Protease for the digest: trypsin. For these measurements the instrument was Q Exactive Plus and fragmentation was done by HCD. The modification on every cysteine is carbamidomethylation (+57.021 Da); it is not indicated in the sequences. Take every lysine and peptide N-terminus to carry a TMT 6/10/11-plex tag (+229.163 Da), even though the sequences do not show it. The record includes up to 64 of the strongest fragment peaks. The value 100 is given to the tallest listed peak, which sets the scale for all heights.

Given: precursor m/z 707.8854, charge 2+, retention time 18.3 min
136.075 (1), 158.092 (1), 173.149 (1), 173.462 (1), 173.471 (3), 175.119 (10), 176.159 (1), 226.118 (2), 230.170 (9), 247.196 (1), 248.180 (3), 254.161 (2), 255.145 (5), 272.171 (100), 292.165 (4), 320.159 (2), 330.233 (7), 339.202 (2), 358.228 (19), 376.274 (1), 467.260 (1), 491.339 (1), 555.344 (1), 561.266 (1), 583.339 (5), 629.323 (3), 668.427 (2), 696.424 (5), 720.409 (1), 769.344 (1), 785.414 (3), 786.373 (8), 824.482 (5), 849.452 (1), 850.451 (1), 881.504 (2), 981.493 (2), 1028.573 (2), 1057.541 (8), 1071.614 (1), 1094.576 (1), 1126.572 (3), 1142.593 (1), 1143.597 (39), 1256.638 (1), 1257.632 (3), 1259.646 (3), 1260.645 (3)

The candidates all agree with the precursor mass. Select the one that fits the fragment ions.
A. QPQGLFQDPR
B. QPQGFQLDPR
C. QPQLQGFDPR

Candidate C.

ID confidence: near certain
Annotation:
158.092 → y1-NH3
175.119 → y1
226.118 → internal PQ
230.170 → intact tag
254.161 → y2-H2O
255.145 → y2-NH3
272.171 → y2
330.233 → a1
339.202 → internal PQL
358.228 → b1
467.260 → internal PQLQ
555.344 → a3
583.339 → b3
668.427 → a4
696.424 → b4
824.482 → b5
881.504 → b6
1028.573 → b7
1057.541 → y9
1126.572 → b8-NH3
1143.597 → b8